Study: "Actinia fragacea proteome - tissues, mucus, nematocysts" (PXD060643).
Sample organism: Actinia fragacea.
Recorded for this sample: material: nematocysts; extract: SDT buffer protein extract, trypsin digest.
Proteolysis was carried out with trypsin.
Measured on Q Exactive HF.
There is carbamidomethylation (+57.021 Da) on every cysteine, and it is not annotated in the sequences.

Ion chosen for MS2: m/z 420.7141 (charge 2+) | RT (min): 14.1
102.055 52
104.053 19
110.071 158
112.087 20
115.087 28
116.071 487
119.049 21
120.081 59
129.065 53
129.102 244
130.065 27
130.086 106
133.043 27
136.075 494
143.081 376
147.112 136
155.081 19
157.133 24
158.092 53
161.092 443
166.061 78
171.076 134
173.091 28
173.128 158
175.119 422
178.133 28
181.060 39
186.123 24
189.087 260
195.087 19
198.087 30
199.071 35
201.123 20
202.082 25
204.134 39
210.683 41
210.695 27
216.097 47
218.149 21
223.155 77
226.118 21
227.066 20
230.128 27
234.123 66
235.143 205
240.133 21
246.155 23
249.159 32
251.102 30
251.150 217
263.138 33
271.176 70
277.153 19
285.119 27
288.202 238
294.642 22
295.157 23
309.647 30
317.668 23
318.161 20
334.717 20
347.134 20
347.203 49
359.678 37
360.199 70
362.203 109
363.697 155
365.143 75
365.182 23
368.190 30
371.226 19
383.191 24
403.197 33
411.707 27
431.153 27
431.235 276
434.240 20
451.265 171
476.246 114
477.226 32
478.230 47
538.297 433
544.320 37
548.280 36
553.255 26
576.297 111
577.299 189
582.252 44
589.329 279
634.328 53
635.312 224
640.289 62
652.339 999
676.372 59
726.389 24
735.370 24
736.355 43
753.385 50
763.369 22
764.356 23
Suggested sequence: STNSYIR (prob. 0.99)
Molecular formula: C35H57N11O13 | Calculated mass: 839.4137 Da | Mass error: -0.1 ppm | Share of listed intensity explained: 48% | Source protein: AP-1 complex subunit gamma (LOC116289305, A0A6P8HHK9) | Residues: 148-154 | Observed mass: 839.414 Da
Fragment annotation:
  112.087 imm(R-NH3)
  136.075 imm(Y)
  158.092 y1-NH3
  161.092 a2
  171.076 b2-H2O
  175.119 y1
  189.087 b2
  198.087 internal TN-H2O
  202.082 internal NS
  216.097 internal TN
  249.159 internal YI-CO
  251.102 internal SY
  271.176 y2-NH3
  277.153 internal YI
  285.119 b3-H2O
  288.202 y2
  317.668 y5-H2O++
  318.161 y5-NH3++
  347.134 internal NSY-H2O
  365.143 internal NSY
  368.190 y6-H2O++
  411.707 precursor-H2O++
  434.240 y3-NH3
  451.265 y3
  478.230 internal NSYI
  538.297 y4
  634.328 y5-H2O
  635.312 y5-NH3
  652.339 y5
  735.370 y6-H2O
  736.355 y6-NH3
  753.385 y6